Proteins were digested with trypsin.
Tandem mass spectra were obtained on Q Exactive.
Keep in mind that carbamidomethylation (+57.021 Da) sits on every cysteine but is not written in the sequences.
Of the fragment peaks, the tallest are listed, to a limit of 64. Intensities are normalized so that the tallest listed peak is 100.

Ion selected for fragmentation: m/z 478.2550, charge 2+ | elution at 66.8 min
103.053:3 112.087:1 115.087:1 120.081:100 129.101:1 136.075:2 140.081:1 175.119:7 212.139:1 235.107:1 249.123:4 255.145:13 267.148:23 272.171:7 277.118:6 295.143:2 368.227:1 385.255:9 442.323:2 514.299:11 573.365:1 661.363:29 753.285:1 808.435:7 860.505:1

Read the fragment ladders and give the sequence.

Precursor at m/z 478.2550 and 2+, hence neutral mass 954.495 Da.

y-ion series, C-terminus onward, starting at 19.018 (water plus a proton):
y1 175.119: +156.101 = R
y2 272.171: +97.052 = P
y3 385.255: +113.084 = L/I
y4 514.299: +129.044 = E
y5 661.363: +147.064 = F
y6 808.435: +147.072 = F
Interval from the last y ion to the full peptide (MH+): 147.07 = F

Peptide match FFFEIPR; calc. mass 954.496 Da. Telling L from I takes more than these masses.

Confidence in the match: 0.99
Fragment assignments:
- 120.081: immonium F
- 661.363: y(5)+
- 267.148: a(2)+
- 255.145: y(2)-NH3+
- 514.299: y(4)+
- 385.255: y(3)+
- 175.119: y(1)+
- 808.435: y(6)+
- 272.171: y(2)+
- 277.118: int FE
- 249.123: int FE-CO
- 295.143: b(2)+
- 112.087: immonium R-NH3
- 368.227: y(3)-NH3+